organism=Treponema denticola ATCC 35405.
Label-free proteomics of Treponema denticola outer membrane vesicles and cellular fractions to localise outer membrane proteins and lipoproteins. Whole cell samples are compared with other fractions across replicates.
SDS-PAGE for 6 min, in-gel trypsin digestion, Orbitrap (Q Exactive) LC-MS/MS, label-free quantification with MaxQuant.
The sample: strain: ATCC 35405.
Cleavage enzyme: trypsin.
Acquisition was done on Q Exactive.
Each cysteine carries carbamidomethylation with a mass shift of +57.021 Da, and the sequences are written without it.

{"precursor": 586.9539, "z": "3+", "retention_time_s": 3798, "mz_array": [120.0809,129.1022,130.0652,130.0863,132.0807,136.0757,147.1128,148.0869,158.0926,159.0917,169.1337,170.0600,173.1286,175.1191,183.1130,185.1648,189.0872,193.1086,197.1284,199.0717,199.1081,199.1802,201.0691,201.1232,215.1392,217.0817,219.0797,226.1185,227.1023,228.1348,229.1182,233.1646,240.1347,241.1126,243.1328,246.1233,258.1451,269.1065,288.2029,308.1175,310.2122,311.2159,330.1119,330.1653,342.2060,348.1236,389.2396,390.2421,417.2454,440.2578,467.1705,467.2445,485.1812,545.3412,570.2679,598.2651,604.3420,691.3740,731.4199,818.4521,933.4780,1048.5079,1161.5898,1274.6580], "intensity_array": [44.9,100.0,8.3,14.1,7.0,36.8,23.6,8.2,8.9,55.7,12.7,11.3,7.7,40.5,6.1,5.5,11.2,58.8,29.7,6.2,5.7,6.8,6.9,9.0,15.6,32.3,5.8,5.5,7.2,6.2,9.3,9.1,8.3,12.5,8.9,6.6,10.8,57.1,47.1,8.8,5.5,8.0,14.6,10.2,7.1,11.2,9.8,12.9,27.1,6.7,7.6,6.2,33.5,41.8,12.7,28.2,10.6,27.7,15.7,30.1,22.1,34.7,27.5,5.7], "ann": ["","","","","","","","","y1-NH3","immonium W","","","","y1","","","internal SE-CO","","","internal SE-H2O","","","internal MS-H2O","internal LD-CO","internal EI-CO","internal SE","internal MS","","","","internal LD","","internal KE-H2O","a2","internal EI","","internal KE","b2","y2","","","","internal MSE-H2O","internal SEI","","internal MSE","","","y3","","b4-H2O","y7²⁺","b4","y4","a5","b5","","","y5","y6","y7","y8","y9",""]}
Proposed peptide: HMSEILDDSWKELR
Match probability: 99%
PTMs: none
Formula: C76H119N21O25S
Monoisotopic mass: 1757.8407 Da
Intensity explained: 56%
Cleavages seen: 11 of 13
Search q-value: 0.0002
Observed mass: 1757.840 Da
Order not fixed by the main ion series: H1-M2, S3-E4